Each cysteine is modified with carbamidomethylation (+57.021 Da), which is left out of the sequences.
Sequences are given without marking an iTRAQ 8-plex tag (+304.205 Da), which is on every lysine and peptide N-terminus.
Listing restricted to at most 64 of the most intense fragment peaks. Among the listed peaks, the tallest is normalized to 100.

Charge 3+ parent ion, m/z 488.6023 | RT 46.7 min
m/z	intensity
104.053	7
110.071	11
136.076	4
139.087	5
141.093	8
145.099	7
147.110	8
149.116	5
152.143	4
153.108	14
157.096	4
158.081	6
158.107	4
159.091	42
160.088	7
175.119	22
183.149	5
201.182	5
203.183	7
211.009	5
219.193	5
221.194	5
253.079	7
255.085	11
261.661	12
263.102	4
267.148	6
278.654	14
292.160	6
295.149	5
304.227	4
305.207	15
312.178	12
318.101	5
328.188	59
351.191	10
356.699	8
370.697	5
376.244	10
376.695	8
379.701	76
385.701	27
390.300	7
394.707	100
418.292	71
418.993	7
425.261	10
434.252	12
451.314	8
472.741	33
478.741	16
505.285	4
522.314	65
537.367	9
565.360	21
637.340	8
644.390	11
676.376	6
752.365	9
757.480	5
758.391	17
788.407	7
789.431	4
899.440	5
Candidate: LFFDDPLHR
Match probability: 0.99
Not ruled out: none found
Calculated mass: 1462.7876 Da
Precursor mass error: -1.7 ppm
Intensity explained: 29%
Source protein: Uncharacterized protein (C7M84_004809, A0A423TJE9)
Position in protein: 201-209
Residues the ladder does not order: none
Matched peaks:
imm. H: 110.07
y1: 175.12
y4^2: 261.66
y2-17: 295.15
y2: 312.18
a1: 390.30
b1: 418.29
y3: 425.26
y4-17: 505.29
y4: 522.31
a2: 537.37
b2: 565.36
y5: 637.34
y6: 752.37
y7: 899.44

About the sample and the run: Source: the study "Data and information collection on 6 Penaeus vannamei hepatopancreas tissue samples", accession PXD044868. Derived from Penaeus vannamei. Experimental condition: material: hepatopancreas; treatment: white spot syndrome virus infection; time: 12 h post infection. The digesting enzyme was trypsin. The spectra were recorded on Q Exactive HF.